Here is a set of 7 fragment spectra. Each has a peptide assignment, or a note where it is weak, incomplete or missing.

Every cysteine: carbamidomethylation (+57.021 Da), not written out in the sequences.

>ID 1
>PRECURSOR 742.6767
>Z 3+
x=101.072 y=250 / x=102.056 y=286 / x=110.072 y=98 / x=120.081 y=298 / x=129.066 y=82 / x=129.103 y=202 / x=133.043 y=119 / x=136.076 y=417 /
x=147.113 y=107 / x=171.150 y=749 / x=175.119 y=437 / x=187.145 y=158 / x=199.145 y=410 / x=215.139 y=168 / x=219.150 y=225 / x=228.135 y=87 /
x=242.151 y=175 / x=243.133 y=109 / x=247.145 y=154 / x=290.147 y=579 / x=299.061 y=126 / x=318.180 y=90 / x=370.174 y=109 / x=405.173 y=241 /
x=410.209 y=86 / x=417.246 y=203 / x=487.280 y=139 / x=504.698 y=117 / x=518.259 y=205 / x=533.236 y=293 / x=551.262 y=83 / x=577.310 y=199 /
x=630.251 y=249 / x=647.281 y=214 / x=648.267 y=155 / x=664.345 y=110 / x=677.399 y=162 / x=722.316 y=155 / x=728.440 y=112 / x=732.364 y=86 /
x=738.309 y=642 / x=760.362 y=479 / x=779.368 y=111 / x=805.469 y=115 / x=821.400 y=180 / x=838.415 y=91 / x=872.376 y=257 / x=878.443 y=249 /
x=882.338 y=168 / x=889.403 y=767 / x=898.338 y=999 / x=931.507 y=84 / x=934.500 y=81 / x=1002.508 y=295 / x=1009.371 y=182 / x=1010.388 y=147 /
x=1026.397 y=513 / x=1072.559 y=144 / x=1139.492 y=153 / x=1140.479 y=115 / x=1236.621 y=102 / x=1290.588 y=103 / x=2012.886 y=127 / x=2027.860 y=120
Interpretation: VVPGTNYNLEIQCGM[Dioxidation]IDDR
Certainty: fairly confident
Formula: C92H148N26O34S2
Mass error: -0.4 ppm
Intensity explained: 49%
Cleavages seen: 9 of 18
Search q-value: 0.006
Protein match: Sodium stibogluconate resistance protein (Tb07.27E10.660, Q57ZF5)
Peaks accounted for: imm Q 101.07; imm E 102.06; imm C(cam) 133.04; imm Y 136.08; a2 171.15; y1 175.12; b2 199.15; y2 290.15; int. PGTN 370.17; y3 405.17; y8-18(2+) 504.70; y4 518.26; int. PGTNY 533.24; int. PGTNYN 647.28; y6 738.31; y7 898.34; y8-17 1009.37; y8 1026.40; y9 1139.49; y17 2027.86

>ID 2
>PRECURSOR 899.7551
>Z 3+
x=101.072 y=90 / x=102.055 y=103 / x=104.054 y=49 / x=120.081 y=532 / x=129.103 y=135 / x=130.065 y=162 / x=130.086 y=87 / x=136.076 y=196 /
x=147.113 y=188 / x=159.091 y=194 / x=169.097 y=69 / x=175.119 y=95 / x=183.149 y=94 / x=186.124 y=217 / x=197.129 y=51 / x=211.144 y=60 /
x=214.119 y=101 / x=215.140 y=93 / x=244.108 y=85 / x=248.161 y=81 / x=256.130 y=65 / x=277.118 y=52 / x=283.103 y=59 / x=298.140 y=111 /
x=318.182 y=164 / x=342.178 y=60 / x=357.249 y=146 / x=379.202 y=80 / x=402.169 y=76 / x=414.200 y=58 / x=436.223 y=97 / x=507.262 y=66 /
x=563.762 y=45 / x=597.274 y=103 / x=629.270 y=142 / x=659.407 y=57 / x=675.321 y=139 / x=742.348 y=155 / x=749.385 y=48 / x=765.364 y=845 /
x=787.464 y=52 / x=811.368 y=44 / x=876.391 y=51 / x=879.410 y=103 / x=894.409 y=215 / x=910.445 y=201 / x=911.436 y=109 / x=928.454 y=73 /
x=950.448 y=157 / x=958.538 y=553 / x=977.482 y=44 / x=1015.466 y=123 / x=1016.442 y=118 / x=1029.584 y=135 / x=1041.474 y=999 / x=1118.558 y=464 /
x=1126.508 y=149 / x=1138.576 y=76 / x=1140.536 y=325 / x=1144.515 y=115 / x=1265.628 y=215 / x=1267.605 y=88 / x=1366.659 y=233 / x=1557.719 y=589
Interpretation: not identified

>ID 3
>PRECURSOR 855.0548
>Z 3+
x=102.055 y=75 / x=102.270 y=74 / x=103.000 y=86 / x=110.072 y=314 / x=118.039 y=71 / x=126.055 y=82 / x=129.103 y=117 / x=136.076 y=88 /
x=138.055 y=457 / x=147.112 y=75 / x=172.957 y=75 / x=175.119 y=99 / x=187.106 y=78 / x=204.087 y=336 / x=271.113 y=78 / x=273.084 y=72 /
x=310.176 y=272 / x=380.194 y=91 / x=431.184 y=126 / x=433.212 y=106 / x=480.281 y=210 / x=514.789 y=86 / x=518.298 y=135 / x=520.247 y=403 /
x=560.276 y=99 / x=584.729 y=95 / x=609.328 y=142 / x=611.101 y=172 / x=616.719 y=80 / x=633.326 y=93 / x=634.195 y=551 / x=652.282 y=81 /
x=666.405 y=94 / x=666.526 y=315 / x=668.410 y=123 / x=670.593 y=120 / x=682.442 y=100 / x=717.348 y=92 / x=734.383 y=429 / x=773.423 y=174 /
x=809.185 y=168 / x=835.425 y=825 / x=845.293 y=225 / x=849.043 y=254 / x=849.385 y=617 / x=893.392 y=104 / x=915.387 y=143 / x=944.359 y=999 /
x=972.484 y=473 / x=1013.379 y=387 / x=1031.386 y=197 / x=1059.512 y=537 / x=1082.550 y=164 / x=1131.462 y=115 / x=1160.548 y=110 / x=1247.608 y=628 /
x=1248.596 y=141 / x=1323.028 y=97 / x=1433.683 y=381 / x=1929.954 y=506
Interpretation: M[Oxidation]S[Dehydrated]GECAPNVSVSVSTSHTTISGGGSR
Certainty: tentative
Competing matches: M[Oxidation]SGE[Dehydrated]CAPNVSVSVSTSHTTISGGGSR - tentative
Protein match: Keratin, type II cytoskeletal 1 (KRT1, P04264)
Peaks accounted for (top candidate): imm E 102.06; imm H 110.07; y1 175.12; int. VS 187.11; y5 433.21; y6 520.25; y7 633.33; b6 634.20; y15(2+) 717.35; y8 734.38; y9 835.43; b8 845.29; precursor-18(3+) 849.04; precursor-17(3+) 849.39; b18(2+) 915.39; b9 944.36; y10 972.48; b10-18 1013.38; b10 1031.39; y11 1059.51; y12 1160.55; y13 1247.61; y15 1433.68; y20 1929.95

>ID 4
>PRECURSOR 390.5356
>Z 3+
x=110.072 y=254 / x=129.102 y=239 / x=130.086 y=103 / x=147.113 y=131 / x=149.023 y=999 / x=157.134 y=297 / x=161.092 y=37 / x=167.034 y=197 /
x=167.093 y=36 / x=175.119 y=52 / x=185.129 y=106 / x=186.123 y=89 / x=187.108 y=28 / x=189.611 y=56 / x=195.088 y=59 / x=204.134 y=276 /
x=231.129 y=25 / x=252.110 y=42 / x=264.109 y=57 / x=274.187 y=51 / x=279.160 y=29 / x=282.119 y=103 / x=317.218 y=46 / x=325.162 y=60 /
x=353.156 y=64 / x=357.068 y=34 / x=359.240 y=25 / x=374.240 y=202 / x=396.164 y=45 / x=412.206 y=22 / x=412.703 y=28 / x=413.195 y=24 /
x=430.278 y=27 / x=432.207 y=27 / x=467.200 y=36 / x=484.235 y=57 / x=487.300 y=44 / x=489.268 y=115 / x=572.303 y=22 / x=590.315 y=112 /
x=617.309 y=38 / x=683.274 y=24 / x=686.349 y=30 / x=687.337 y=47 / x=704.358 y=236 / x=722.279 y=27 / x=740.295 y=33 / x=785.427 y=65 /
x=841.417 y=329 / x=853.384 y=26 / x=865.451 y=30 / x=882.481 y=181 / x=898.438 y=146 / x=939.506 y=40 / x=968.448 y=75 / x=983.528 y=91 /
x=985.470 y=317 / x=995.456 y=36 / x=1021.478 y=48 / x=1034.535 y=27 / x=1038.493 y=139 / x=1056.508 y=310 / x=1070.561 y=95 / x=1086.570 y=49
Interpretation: LASGHNTN[Deamidated]GLGK
Certainty: confident
Formula: C48H80N16O18
Mass error: +1.1 ppm
Intensity explained: 63%
Cleavages seen: 11 of 11
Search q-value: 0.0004
Protein match: Variant surface glycoprotein MITAT 1.2 (P26332)
Peaks accounted for: imm H 110.07; y1-18 129.10; y1-17 130.09; y1 147.11; a2 157.13; int. GH-28 167.09; b2 185.13; y2-18 186.12; y2-17 187.11; int. GH 195.09; y2 204.13; int. HN 252.11; int. SGH-18 264.11; int. SGH 282.12; y3 317.22; int. HNT 353.16; y4 374.24; int. SGHN 396.16; y8-18(2+) 412.21; y8-17(2+) 412.70; y10-18(2+) 484.24; y5 489.27; y6-18 572.30; y6 590.32; y7-18 686.35; y7-17 687.34; y7 704.36; y8 841.42; b9 853.38; y9 898.44; y10-17 968.45; y10 985.47; y11-18 1038.49; y11 1056.51

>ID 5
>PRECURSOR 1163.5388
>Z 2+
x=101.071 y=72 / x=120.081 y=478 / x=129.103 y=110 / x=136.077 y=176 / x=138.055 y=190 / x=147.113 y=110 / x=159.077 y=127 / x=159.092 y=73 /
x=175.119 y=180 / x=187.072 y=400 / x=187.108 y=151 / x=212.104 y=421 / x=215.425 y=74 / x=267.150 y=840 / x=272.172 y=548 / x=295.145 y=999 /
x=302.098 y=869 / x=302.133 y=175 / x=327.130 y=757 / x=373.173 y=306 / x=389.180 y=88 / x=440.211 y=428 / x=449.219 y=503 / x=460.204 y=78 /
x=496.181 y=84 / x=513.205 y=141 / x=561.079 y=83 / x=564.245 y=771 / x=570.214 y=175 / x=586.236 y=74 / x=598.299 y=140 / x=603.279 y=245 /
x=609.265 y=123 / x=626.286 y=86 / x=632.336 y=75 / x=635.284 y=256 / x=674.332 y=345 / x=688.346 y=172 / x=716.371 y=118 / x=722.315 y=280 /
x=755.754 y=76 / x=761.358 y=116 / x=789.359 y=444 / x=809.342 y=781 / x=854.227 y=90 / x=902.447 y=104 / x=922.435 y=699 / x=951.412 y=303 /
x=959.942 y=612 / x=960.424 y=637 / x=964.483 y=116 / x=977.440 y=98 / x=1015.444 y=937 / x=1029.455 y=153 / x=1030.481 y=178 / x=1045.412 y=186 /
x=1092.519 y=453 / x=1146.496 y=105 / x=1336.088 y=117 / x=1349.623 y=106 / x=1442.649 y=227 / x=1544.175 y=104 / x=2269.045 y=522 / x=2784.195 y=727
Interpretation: FFLPNDNEEQGILSSAN[Deamidated]GNMK
Certainty: confident
Formula: C100H152N26O36S
Mass error: +2.0 ppm
Intensity explained: 50%
Cleavages seen: 10 of 20
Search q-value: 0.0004
Protein match: 26S proteasome regulatory non-ATPase subunit (Tb03.5L5.730, Q580S3)
Peaks accounted for: imm Q 101.07; imm F 120.08; y1-18 129.10; y1 147.11; int. SA 159.08; int. AN[Deamidated] 187.07; int. PN 212.10; a2 267.15; b2 295.15; int. PND 327.13; y4 449.22; y5 564.25; int. PNDNE 570.21; y6 635.28; y7 722.32; y8 809.34; y9 922.44; y18-17(2+) 951.41; y18(2+) 959.94; b8-17 960.42; b8 977.44; y13 1349.62

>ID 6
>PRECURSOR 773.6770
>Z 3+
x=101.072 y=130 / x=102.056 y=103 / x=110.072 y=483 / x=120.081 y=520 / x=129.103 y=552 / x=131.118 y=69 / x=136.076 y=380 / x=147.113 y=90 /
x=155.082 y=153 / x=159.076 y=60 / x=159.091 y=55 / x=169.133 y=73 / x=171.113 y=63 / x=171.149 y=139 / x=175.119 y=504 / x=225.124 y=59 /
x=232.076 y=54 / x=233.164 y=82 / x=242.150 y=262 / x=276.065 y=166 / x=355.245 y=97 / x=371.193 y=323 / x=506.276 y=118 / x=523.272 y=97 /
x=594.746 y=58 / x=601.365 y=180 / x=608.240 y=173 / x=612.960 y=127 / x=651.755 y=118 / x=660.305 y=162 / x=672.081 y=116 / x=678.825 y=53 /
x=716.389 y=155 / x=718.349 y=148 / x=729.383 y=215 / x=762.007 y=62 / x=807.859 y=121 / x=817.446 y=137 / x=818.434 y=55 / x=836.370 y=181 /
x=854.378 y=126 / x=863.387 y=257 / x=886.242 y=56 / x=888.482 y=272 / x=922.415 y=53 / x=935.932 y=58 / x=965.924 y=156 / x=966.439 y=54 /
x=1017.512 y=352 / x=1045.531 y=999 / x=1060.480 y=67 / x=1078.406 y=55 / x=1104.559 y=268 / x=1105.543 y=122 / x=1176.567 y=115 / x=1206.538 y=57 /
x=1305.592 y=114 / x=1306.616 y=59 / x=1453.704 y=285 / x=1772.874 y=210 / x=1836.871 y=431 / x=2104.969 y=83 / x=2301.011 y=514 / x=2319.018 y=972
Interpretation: CASFKQ[Ammonia-loss]EEDHSEATDALLER
Certainty: leaning
Peaks accounted for: imm E 102.06; imm H 110.07; imm F 120.08; y1 175.12; b2 232.08; y5 601.37; b10(2+) 608.24; b11(2+) 651.76; y12(2+) 678.83; y6 716.39; y14(2+) 807.86; y7 817.45; y15-18(2+) 854.38; y15(2+) 863.39; y8 888.48; y9 1017.51; b9 1078.41; y10 1104.56; precursor 2319.02

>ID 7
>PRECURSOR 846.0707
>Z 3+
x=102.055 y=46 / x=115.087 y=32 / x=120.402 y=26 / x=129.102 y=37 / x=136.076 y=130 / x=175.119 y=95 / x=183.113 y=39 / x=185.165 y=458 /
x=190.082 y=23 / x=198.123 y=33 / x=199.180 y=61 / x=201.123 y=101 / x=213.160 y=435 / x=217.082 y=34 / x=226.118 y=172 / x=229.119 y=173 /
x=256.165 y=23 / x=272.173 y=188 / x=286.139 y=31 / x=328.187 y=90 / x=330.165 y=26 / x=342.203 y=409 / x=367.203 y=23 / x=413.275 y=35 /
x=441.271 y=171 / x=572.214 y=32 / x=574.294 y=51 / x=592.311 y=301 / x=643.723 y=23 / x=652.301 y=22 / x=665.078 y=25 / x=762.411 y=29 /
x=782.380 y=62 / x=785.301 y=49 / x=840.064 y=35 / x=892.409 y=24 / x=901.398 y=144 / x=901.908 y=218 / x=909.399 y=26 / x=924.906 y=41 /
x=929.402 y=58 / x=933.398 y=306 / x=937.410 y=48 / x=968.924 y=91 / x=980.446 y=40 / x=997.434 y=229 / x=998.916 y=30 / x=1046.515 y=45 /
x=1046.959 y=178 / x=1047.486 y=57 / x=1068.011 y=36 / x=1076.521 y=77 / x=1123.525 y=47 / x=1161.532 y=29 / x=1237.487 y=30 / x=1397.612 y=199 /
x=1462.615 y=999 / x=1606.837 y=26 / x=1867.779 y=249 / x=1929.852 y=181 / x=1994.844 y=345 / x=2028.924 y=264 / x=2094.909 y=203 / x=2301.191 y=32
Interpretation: IVEVVGAPTEEDHLDM[Oxidation]FSSSQAR isolated at M+3
Certainty: fairly confident
Formula: C107H169N29O40S
Intensity explained: 44%
Cleavages seen: 8 of 22
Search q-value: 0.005
Protein match: Mitogen-activated protein kinase, putative (Tb08.10J17.560, Q580Z7)
Peaks accounted for: imm E 102.06; y1 175.12; a2 185.17; b2 213.16; int. GAP 226.12; int. VVG 256.17; int. VEV 328.19; b3 342.20; a4 413.28; b4 441.27; y7 782.38; y16-64(2+) 901.40; y16(2+) 933.40; y17(2+) 968.92; y9-64 980.45; y18(2+) 997.43; y19(2+) 1046.96; y18-64 1929.85; y19-64 2028.92

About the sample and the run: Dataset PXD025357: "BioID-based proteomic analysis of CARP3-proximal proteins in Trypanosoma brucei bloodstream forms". The sample was sourced from Trypanosoma brucei. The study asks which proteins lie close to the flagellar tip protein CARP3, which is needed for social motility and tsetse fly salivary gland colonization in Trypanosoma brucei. enzyme=trypsin. The mass spectrometer was Q Exactive. Note that fragments of known charge are reported as if singly charged.